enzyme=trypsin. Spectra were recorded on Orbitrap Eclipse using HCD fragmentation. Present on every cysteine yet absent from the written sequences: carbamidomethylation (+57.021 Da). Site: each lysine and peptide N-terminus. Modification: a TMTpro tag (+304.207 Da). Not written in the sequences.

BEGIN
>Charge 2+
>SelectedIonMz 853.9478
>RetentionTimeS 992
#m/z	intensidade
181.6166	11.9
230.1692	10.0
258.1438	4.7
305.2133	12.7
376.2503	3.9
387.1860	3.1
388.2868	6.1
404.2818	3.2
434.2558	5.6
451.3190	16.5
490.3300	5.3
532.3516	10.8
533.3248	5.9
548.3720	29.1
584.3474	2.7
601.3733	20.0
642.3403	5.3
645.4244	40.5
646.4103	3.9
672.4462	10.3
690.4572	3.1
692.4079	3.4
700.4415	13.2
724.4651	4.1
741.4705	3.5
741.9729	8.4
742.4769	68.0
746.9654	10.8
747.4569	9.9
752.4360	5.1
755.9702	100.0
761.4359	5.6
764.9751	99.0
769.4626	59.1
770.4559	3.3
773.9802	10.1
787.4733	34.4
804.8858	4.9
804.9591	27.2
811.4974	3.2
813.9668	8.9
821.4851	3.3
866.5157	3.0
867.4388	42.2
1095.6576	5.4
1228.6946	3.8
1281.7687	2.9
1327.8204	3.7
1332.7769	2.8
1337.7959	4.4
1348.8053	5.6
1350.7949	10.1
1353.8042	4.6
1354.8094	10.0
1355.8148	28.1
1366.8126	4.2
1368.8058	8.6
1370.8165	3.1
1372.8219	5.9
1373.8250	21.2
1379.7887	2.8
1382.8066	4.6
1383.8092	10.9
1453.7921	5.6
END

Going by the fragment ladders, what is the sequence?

Neutral precursor mass: 1705.881 Da, from m/z 853.9478 at charge 2+.

y ladder, read from the C-terminal end, beginning with water plus a proton (19.018):
y1 451.3190: +432.3012 = K(+304.21)
y2 548.3720: +97.0530 = P
y3 645.4244: +97.0524 = P
y4 742.4769: +97.0525 = P
Mass difference, last y ion to MH+: 964.41 = a gap, not read here

In the b series, reading runs from the N-terminus and begins at a proton (1.007):
b1 376.2503: +375.2430 = A with the terminal +304.21
b2 532.3516: +156.1013 = R

Given the precursor mass, the b ion at 532.3516 and the y ion at 742.4769 break bonds that are 433.07 apart: a gap, not read here

Reading, N- to C-terminus: AR[433.07]PPPK (unresolved stretches are given as masses).

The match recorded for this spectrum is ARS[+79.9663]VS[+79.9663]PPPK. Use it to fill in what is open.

S[+79.9663]VS[+79.9663] accounts for the 433.07 gap (calc. 433.065).
Total: 1705.881 Da calculated, 1705.881 Da from the precursor.

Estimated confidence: secure
Ion assignments: y4 at 742.4769, b5-H3PO4 at 867.4388, y3 at 645.4244, y2 at 548.3720, precursor-H3PO4++ at 804.9591, b3-H3PO4 at 601.3733, y1 at 451.3190, b4-H3PO4 at 700.4415, whole tag at 305.2133, b2 at 532.3516, y4-H2O at 724.4651, b1 at 376.2503, y5-H3PO4 at 811.4974